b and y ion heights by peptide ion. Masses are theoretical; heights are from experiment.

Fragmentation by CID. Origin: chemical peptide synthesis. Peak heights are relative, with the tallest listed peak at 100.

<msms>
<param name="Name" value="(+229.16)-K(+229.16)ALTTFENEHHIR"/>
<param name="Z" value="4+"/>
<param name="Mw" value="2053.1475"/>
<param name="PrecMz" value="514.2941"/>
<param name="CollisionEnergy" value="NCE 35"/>
<peakList>
<Peak m_z="625.381" height="100" assignment="b7++"/>
<Peak m_z="560.860" height="68" assignment="b6++"/>
<Peak m_z="746.924" height="67" assignment="b9++"/>
<Peak m_z="487.326" height="61" assignment="b5++"/>
<Peak m_z="425.262" height="56" assignment="y3"/>
<Peak m_z="682.403" height="56" assignment="b8++"/>
<Peak m_z="562.321" height="37" assignment="y4"/>
<Peak m_z="403.207" height="30" assignment="y6++"/>
<Peak m_z="589.658" height="29" assignment="b11+++"/>
<Peak m_z="543.972" height="28" assignment="b10+++"/>
<Peak m_z="281.664" height="27" assignment="y4++"/>
<Peak m_z="175.119" height="19" assignment="y1"/>
<Peak m_z="627.353" height="19" assignment="b12+++"/>
<Peak m_z="288.203" height="18" assignment="y2"/>
<Peak m_z="386.278" height="14" assignment="b3++"/>
<Peak m_z="691.363" height="13" assignment="y5"/>
<Peak m_z="541.262" height="12" assignment="y8++"/>
<Peak m_z="489.916" height="10" assignment="y12+++"/>
<Peak m_z="436.802" height="9" assignment="b4++"/>
<Peak m_z="805.406" height="9" assignment="y6"/>
<Peak m_z="642.310" height="8" assignment="y10++"/>
<Peak m_z="329.736" height="7" assignment="b2++"/>
<Peak m_z="428.542" height="7" assignment="y10+++"/>
<Peak m_z="815.454" height="6" assignment="b10++"/>
<Peak m_z="213.135" height="5" assignment="y3++"/>
<Peak m_z="346.185" height="5" assignment="y5++"/>
<Peak m_z="587.428" height="5" assignment="b1"/>
<Peak m_z="294.218" height="4" assignment="b1++"/>
<Peak m_z="466.237" height="4" assignment="y11+++"/>
<Peak m_z="734.371" height="4" assignment="y12++"/>
<Peak m_z="394.860" height="3" assignment="y9+++"/>
<Peak m_z="591.786" height="3" assignment="y9++"/>
<Peak m_z="698.852" height="3" assignment="y11++"/>
<Peak m_z="872.597" height="3" assignment="b4"/>
<Peak m_z="934.449" height="3" assignment="y7"/>
<Peak m_z="467.728" height="2" assignment="y7++"/>
<Peak m_z="361.177" height="1" assignment="y8+++"/>
<Peak m_z="658.465" height="1" assignment="b2"/>
</peakList>
</msms>

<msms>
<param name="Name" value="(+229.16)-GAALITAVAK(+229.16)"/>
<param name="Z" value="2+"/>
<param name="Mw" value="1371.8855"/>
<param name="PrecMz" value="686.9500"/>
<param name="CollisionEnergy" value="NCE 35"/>
<peakList>
<Peak m_z="718.466" height="100" assignment="y5"/>
<Peak m_z="542.350" height="91" assignment="b4"/>
<Peak m_z="655.434" height="82" assignment="b5"/>
<Peak m_z="831.550" height="65" assignment="y6"/>
<Peak m_z="447.313" height="64" assignment="y2"/>
<Peak m_z="429.266" height="51" assignment="b3"/>
<Peak m_z="926.587" height="48" assignment="b8"/>
<Peak m_z="546.381" height="42" assignment="y3"/>
<Peak m_z="617.418" height="41" assignment="y4"/>
<Peak m_z="376.276" height="37" assignment="y1"/>
<Peak m_z="827.519" height="37" assignment="b7"/>
<Peak m_z="756.482" height="34" assignment="b6"/>
<Peak m_z="944.634" height="31" assignment="y7"/>
<Peak m_z="997.624" height="27" assignment="b9"/>
<Peak m_z="1015.671" height="27" assignment="y8"/>
<Peak m_z="358.229" height="25" assignment="b2"/>
<Peak m_z="287.192" height="11" assignment="b1"/>
<Peak m_z="1086.708" height="6" assignment="y9"/>
</peakList>
</msms>

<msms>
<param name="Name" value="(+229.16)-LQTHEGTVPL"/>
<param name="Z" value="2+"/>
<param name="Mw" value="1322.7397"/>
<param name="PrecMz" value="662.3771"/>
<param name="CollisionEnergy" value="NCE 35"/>
<peakList>
<Peak m_z="548.303" height="100" assignment="b8++"/>
<Peak m_z="1095.600" height="69" assignment="b8"/>
<Peak m_z="498.769" height="37" assignment="b7++"/>
<Peak m_z="229.155" height="29" assignment="y2"/>
<Peak m_z="596.830" height="12" assignment="b9++"/>
<Peak m_z="709.419" height="8" assignment="b4"/>
<Peak m_z="419.735" height="6" assignment="b5++"/>
<Peak m_z="448.245" height="5" assignment="b6++"/>
<Peak m_z="838.462" height="5" assignment="b5"/>
<Peak m_z="996.531" height="5" assignment="b7"/>
<Peak m_z="328.223" height="2" assignment="y3"/>
<Peak m_z="491.254" height="2" assignment="y9++"/>
<Peak m_z="615.335" height="2" assignment="y6"/>
</peakList>
</msms>

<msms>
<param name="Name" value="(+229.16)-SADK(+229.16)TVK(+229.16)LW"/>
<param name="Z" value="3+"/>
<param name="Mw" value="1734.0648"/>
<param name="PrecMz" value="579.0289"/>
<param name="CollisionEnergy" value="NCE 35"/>
<peakList>
<Peak m_z="616.910" height="100" assignment="y6++"/>
<Peak m_z="503.266" height="47" assignment="b3"/>
<Peak m_z="675.439" height="11" assignment="y3"/>
<Peak m_z="530.824" height="9" assignment="b6++"/>
<Peak m_z="481.290" height="7" assignment="b5++"/>
<Peak m_z="709.942" height="7" assignment="y8++"/>
<Peak m_z="674.424" height="6" assignment="y7++"/>
<Peak m_z="430.766" height="5" assignment="b4++"/>
<Peak m_z="774.508" height="5" assignment="y4"/>
<Peak m_z="317.202" height="3" assignment="b1"/>
<Peak m_z="875.555" height="3" assignment="y5"/>
<Peak m_z="388.239" height="2" assignment="b2"/>
<Peak m_z="765.995" height="2" assignment="b8++"/>
<Peak m_z="1060.640" height="2" assignment="b6"/>
</peakList>
</msms>

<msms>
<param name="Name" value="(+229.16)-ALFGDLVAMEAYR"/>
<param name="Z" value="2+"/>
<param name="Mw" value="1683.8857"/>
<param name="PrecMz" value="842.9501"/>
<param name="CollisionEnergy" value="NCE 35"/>
<peakList>
<Peak m_z="733.408" height="100" assignment="b5"/>
<Peak m_z="952.492" height="72" assignment="y8"/>
<Peak m_z="1271.609" height="32" assignment="y11"/>
<Peak m_z="1124.541" height="30" assignment="y10"/>
<Peak m_z="414.291" height="29" assignment="b2"/>
<Peak m_z="740.340" height="25" assignment="y6"/>
<Peak m_z="945.561" height="24" assignment="b7"/>
<Peak m_z="301.207" height="23" assignment="b1"/>
<Peak m_z="1016.598" height="22" assignment="b8"/>
<Peak m_z="1384.693" height="21" assignment="y12"/>
<Peak m_z="561.360" height="17" assignment="b3"/>
<Peak m_z="1276.681" height="16" assignment="b10"/>
<Peak m_z="409.219" height="15" assignment="y3"/>
<Peak m_z="846.492" height="14" assignment="b6"/>
<Peak m_z="669.302" height="8" assignment="y5"/>
<Peak m_z="618.381" height="7" assignment="b4"/>
<Peak m_z="1067.519" height="7" assignment="y9"/>
<Peak m_z="1147.638" height="7" assignment="b9"/>
<Peak m_z="1347.718" height="7" assignment="b11"/>
<Peak m_z="562.774" height="6" assignment="y10++"/>
<Peak m_z="636.308" height="5" assignment="y11++"/>
<Peak m_z="1510.781" height="5" assignment="b12"/>
<Peak m_z="538.262" height="3" assignment="y4"/>
<Peak m_z="534.263" height="2" assignment="y9++"/>
<Peak m_z="338.182" height="1" assignment="y2"/>
</peakList>
</msms>

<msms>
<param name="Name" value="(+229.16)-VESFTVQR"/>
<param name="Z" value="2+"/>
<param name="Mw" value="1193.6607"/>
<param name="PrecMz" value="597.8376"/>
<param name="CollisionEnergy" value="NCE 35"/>
<peakList>
<Peak m_z="866.437" height="100" assignment="y7"/>
<Peak m_z="1020.556" height="100" assignment="b7"/>
<Peak m_z="793.429" height="95" assignment="b5"/>
<Peak m_z="737.394" height="81" assignment="y6"/>
<Peak m_z="892.498" height="74" assignment="b6"/>
<Peak m_z="458.281" height="73" assignment="b2"/>
<Peak m_z="692.382" height="42" assignment="b4"/>
<Peak m_z="329.239" height="35" assignment="b1"/>
<Peak m_z="545.313" height="30" assignment="b3"/>
<Peak m_z="175.119" height="19" assignment="y1"/>
<Peak m_z="650.362" height="19" assignment="y5"/>
<Peak m_z="503.294" height="17" assignment="y4"/>
<Peak m_z="402.246" height="11" assignment="y3"/>
<Peak m_z="303.178" height="6" assignment="y2"/>
<Peak m_z="252.150" height="5" assignment="y4++"/>
<Peak m_z="369.201" height="3" assignment="y6++"/>
</peakList>
</msms>

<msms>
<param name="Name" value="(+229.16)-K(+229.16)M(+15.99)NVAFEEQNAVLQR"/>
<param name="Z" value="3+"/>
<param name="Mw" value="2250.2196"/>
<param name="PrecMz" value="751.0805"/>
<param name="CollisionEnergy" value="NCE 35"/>
<peakList>
<Peak m_z="509.810" height="100" assignment="b5++"/>
<Peak m_z="583.344" height="100" assignment="b6++"/>
<Peak m_z="647.865" height="100" assignment="b7++"/>
<Peak m_z="700.410" height="100" assignment="y6"/>
<Peak m_z="712.386" height="100" assignment="b8++"/>
<Peak m_z="828.469" height="100" assignment="y7"/>
<Peak m_z="868.956" height="100" assignment="b11++"/>
<Peak m_z="918.490" height="100" assignment="b12++"/>
<Peak m_z="957.511" height="100" assignment="y8"/>
<Peak m_z="1086.554" height="100" assignment="y9"/>
<Peak m_z="1233.622" height="100" assignment="y10"/>
<Peak m_z="1304.659" height="100" assignment="y11"/>
<Peak m_z="416.262" height="50" assignment="y3"/>
<Peak m_z="424.757" height="50" assignment="b3++"/>
<Peak m_z="474.291" height="50" assignment="b4++"/>
<Peak m_z="515.330" height="50" assignment="y4"/>
<Peak m_z="586.367" height="50" assignment="y5"/>
<Peak m_z="776.416" height="50" assignment="b9++"/>
<Peak m_z="833.437" height="50" assignment="b10++"/>
<Peak m_z="1039.061" height="50" assignment="b14++"/>
</peakList>
</msms>

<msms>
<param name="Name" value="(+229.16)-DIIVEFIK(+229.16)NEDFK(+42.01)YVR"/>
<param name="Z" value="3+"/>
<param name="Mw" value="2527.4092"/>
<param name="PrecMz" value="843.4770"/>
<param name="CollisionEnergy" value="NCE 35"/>
<peakList>
<Peak m_z="754.425" height="100" assignment="y5"/>
<Peak m_z="888.003" height="96" assignment="b11++"/>
<Peak m_z="1036.075" height="33" assignment="y14++"/>
<Peak m_z="799.476" height="31" assignment="b5"/>
<Peak m_z="345.197" height="25" assignment="b1"/>
<Peak m_z="571.365" height="24" assignment="b3"/>
<Peak m_z="1128.122" height="23" assignment="b14++"/>
<Peak m_z="1046.590" height="22" assignment="b13++"/>
<Peak m_z="458.281" height="21" assignment="b2"/>
<Peak m_z="865.477" height="20" assignment="y11++"/>
<Peak m_z="708.947" height="19" assignment="b8++"/>
<Peak m_z="1112.537" height="18" assignment="y8"/>
<Peak m_z="670.434" height="16" assignment="b4"/>
<Peak m_z="929.999" height="16" assignment="y12++"/>
<Peak m_z="946.545" height="16" assignment="b6"/>
<Peak m_z="979.533" height="16" assignment="y13++"/>
<Peak m_z="1092.617" height="16" assignment="y15++"/>
<Peak m_z="1177.656" height="16" assignment="b15++"/>
<Peak m_z="869.452" height="14" assignment="y6"/>
<Peak m_z="791.943" height="12" assignment="y10++"/>
<Peak m_z="961.537" height="12" assignment="b12++"/>
<Peak m_z="735.401" height="9" assignment="y9++"/>
<Peak m_z="765.968" height="9" assignment="b9++"/>
<Peak m_z="1059.629" height="9" assignment="b7"/>
<Peak m_z="998.494" height="6" assignment="y7"/>
<Peak m_z="830.490" height="5" assignment="b10++"/>
<Peak m_z="437.251" height="4" assignment="y3"/>
<Peak m_z="607.356" height="4" assignment="y4"/>
<Peak m_z="1469.795" height="4" assignment="y9"/>
<Peak m_z="274.187" height="1" assignment="y2"/>
<Peak m_z="1582.879" height="1" assignment="y10"/>
<Peak m_z="1729.948" height="1" assignment="y11"/>
</peakList>
</msms>

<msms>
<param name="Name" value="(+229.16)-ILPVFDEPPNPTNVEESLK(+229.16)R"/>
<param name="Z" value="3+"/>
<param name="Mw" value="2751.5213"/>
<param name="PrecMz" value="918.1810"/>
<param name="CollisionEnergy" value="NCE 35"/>
<peakList>
<Peak m_z="855.473" height="100" assignment="y13++"/>
<Peak m_z="1149.102" height="53" assignment="y18++"/>
<Peak m_z="1043.597" height="38" assignment="b7"/>
<Peak m_z="456.338" height="21" assignment="b2"/>
<Peak m_z="701.399" height="14" assignment="y10++"/>
<Peak m_z="343.254" height="13" assignment="b1"/>
<Peak m_z="1205.644" height="11" assignment="y19++"/>
<Peak m_z="1401.790" height="11" assignment="y10"/>
<Peak m_z="652.460" height="9" assignment="b4"/>
<Peak m_z="1051.042" height="9" assignment="y16++"/>
<Peak m_z="1289.712" height="9" assignment="b19++"/>
<Peak m_z="799.528" height="7" assignment="b5"/>
<Peak m_z="990.578" height="7" assignment="y6"/>
<Peak m_z="861.536" height="6" assignment="y5"/>
<Peak m_z="1089.646" height="6" assignment="y7"/>
<Peak m_z="806.946" height="5" assignment="y12++"/>
<Peak m_z="1203.689" height="5" assignment="y8"/>
<Peak m_z="1351.746" height="5" assignment="b10"/>
<Peak m_z="977.508" height="4" assignment="y15++"/>
<Peak m_z="1612.886" height="4" assignment="y12"/>
<Peak m_z="1709.938" height="4" assignment="y13"/>
<Peak m_z="732.493" height="3" assignment="y4"/>
<Peak m_z="758.420" height="3" assignment="y11++"/>
<Peak m_z="1100.576" height="3" assignment="y17++"/>
<Peak m_z="366.750" height="2" assignment="y4++"/>
<Peak m_z="431.271" height="2" assignment="y5++"/>
<Peak m_z="532.377" height="2" assignment="y2"/>
<Peak m_z="602.348" height="2" assignment="y8++"/>
<Peak m_z="645.461" height="2" assignment="y3"/>
<Peak m_z="1515.833" height="2" assignment="y11"/>
<Peak m_z="545.327" height="1" assignment="y7++"/>
<Peak m_z="1140.650" height="1" assignment="b8"/>
<Peak m_z="1304.737" height="1" assignment="y9"/>
</peakList>
</msms>

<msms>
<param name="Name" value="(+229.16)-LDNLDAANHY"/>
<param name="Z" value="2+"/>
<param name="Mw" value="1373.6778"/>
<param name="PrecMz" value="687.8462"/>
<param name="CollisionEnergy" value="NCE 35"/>
<peakList>
<Peak m_z="1056.552" height="100" assignment="b8"/>
<Peak m_z="800.435" height="85" assignment="b5"/>
<Peak m_z="597.309" height="78" assignment="b9++"/>
<Peak m_z="575.257" height="67" assignment="y5"/>
<Peak m_z="942.509" height="37" assignment="b7"/>
<Peak m_z="871.472" height="22" assignment="b6"/>
<Peak m_z="319.140" height="21" assignment="y2"/>
<Peak m_z="458.281" height="21" assignment="b2"/>
<Peak m_z="917.411" height="12" assignment="y8"/>
<Peak m_z="433.183" height="8" assignment="y3"/>
<Peak m_z="572.324" height="8" assignment="b3"/>
<Peak m_z="504.220" height="5" assignment="y4"/>
<Peak m_z="343.254" height="4" assignment="b1"/>
<Peak m_z="459.209" height="4" assignment="y8++"/>
<Peak m_z="1032.438" height="3" assignment="y9"/>
<Peak m_z="803.368" height="2" assignment="y7"/>
</peakList>
</msms>